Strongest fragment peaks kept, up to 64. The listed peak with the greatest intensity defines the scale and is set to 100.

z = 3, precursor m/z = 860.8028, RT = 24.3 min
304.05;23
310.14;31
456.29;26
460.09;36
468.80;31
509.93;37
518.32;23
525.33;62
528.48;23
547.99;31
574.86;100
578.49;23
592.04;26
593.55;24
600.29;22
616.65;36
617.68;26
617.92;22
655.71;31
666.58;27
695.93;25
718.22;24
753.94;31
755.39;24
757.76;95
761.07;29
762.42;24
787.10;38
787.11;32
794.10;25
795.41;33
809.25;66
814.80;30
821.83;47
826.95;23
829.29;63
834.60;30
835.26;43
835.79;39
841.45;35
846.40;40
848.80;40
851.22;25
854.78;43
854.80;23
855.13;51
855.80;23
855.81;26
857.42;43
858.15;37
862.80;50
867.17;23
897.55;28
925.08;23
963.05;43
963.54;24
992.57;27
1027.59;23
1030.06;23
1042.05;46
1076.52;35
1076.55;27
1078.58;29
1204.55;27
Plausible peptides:
1. LSVKAKTAHIVLEDGTKMKGYSFG, tentative, 60%
2. another sequence or form, tentative, 40%
Observed mass: 2579.387 Da
Fragment assignments: 310.14 y3, 525.33 b10(2+), 574.86 b11(2+), 695.93 b13(2+), 761.07 y21(3+), 854.80 precursor-H2O(3+), 855.13 precursor-NH3(3+)

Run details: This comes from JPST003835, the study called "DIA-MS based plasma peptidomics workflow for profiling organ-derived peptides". The sample was taken from Mus musculus. Recorded for this sample: material: liver; extract: endogenous peptide extract. Protease: none. Instrument | timsTOF HT.